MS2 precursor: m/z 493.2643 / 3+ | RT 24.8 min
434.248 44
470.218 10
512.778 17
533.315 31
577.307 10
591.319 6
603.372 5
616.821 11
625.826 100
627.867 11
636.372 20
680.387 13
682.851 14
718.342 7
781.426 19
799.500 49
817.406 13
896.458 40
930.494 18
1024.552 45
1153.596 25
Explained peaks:
m/z 434.25: y3
m/z 533.32: y4
m/z 680.39: y5
m/z 781.43: y6
m/z 896.46: y7
m/z 1024.55: y8
m/z 512.78: y8(2+)
m/z 1153.60: y9
m/z 577.31: y9(2+)
m/z 625.83: y10(2+)
m/z 682.85: y11(2+)
m/z 616.82: y10-18(2+)
m/z 718.34: internal PEKDTF
Peptide candidates: {"LNPEKDTFVLC[Propionamide]K": "fair, 75%"}

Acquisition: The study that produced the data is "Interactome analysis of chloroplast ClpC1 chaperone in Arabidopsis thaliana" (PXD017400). The sample was sourced from Arabidopsis thaliana. Recorded for this sample: material: rosette leaf, StrepTactin affinity eluate. Digestion was done with trypsin. For these measurements the instrument was Q Exactive.